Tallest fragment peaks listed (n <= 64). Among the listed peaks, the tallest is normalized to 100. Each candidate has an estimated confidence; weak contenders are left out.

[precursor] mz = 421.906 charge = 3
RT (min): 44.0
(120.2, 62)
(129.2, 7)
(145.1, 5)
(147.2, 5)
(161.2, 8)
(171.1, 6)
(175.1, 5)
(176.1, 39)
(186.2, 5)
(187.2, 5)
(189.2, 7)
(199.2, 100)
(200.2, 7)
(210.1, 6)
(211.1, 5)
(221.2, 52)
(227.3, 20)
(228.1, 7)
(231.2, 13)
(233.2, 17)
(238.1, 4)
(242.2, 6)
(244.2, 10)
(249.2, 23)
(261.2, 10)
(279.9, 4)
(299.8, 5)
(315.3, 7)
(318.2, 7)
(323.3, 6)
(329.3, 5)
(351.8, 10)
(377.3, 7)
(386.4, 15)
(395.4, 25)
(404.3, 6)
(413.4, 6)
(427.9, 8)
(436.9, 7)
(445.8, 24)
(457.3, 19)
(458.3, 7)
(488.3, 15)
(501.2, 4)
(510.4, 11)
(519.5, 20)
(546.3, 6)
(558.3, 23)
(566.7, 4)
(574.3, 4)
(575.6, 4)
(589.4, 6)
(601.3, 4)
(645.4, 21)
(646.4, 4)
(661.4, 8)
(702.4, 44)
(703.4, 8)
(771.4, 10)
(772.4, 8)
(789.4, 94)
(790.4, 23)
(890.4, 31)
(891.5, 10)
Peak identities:
m/z 199.2: a2
m/z 789.4: y8
m/z 120.2: imm. F
m/z 702.4: y7
m/z 890.4: y9
m/z 395.4: y8++ or b8-H2O++
m/z 445.8: y9++
m/z 558.3: y5
m/z 790.4: y8 iso1
m/z 645.4: y6
m/z 227.3: b2
m/z 519.5: y10++
m/z 457.3: y4
m/z 386.4: y8-H2O++
m/z 510.4: y10-H2O++
m/z 891.5: y9 iso1
m/z 771.4: y8-H2O
m/z 351.8: y7++
m/z 244.2: y2
m/z 703.4: y7 iso1
m/z 458.3: y4 iso1
m/z 323.3: y6++
m/z 404.3: b8++
m/z 147.2: y1
m/z 646.4: y6 iso1
Assignment: IIFTSGSTGRPK, very high, 99%
Mods: none | Molecular formula: C56H94N16O17 | Calculated mass: 1262.6983 Da | Matched intensity: 63% | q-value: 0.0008 | Precursor neutral mass: 1262.696 Da | Termini: one end was not made by the enzyme

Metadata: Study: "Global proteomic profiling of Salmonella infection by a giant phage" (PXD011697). Sample conditions: organism: Salmonella enterica serovar Typhimurium; material: cells; medium: M9CA medium with glucose. Protein cleavage by trypsin. Spectra were acquired on Orbitrap Fusion Lumos. Fragment tolerance: 0.5 m/z.